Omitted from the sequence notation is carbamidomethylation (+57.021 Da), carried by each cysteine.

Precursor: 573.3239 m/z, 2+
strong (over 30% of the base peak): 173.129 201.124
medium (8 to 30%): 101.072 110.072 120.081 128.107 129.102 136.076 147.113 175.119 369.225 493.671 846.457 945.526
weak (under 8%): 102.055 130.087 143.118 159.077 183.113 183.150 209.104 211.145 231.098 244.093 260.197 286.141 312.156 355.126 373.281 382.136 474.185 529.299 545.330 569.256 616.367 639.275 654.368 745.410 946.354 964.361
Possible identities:
* TVVTEAGN[Deamidated]LLK (98%)
Backbone bonds with an ion: 8 of 10 | Protein match: Prosaposin (Psap, P10960) | Location: 68-78 | Neutral mass: 1144.633 Da | Residues the ladder does not order: T1-V2, G7-N8
Identified fragments: y1 at 147.113; y2 at 260.197; y3 at 373.281; y5 at 545.330; y6 at 616.367; y7 at 745.410; y8 at 846.457; y9 at 945.526; b2 at 201.124; y1-H2O at 129.102; y1-NH3 at 130.087; b2-H2O at 183.113; a2 at 173.129; internal TE at 231.098; internal AGN[Deamidated] at 244.093; internal GN[Deamidated]L at 286.141; immonium E at 102.055

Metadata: Species of origin: Rattus norvegicus. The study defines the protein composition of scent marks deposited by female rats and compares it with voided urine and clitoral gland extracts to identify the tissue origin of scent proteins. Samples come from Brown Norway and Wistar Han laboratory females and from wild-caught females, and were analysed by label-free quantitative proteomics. Scent marks, urine or clitoral gland extracts diluted in 25 mM ammonium bicarbonate, in-solution trypsin digestion; nanoLC C18 (50 cm) 3-40% acetonitrile gradient, Q Exactive or Q Exactive HF, DDA top-10 HCD, label-free quantification. Recorded for this sample: method: nanoLC-MS/MS, data-dependent acquisition, label-free. The proteins underwent trypsin digestion.